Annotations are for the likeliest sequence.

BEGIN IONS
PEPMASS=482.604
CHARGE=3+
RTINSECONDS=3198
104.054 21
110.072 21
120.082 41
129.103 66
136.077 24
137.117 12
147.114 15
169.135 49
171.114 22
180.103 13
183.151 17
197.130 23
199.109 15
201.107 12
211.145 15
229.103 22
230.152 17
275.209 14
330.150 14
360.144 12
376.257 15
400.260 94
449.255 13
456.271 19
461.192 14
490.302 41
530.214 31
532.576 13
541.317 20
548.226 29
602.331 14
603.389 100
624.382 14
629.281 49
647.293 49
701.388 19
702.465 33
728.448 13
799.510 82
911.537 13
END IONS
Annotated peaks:
- M immonium, 104.054
- y1-18, 129.103
- y1, 147.114
- int(VP-28), 169.135
- a2, 171.114
- int(VP), 197.130
- b2, 199.109
- int(PM-28), 201.107
- int(PM), 229.103
- int(TK), 230.152
- y2, 275.209
- b3, 330.150
- int(PMM), 360.144
- y3, 376.257
- y7^2+, 400.260
- b4, 461.192
- y4, 490.302
- b5-18, 530.214
- b5, 548.226
- y5, 603.389
- b6-18, 629.281
- b6, 647.293
- y7, 799.510
Top hit: TPMMSVPVLNTKK
Confidence in the match: firm, 98%
PTMs: none
Elemental formula: C63H112N16O18S2
Calculated mass: 1444.7782 Da
Share of listed intensity explained: 72%
Neutral mass: 1444.790 Da

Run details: The sample material stems from Homo sapiens. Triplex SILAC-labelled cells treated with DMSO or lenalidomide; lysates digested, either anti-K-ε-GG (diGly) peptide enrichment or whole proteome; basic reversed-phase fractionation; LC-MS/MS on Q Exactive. Conditions of this sample: extract: whole proteome; method: triplex SILAC (light/medium/heavy), basic reversed-phase fractionation, Q Exactive; silac mix: light DMSO, medium lenalidomide 1 uM, heavy lenalidomide 10 uM; fraction: 17. The enzyme used for digestion was trypsin. Fragmentation was carried out by HCD.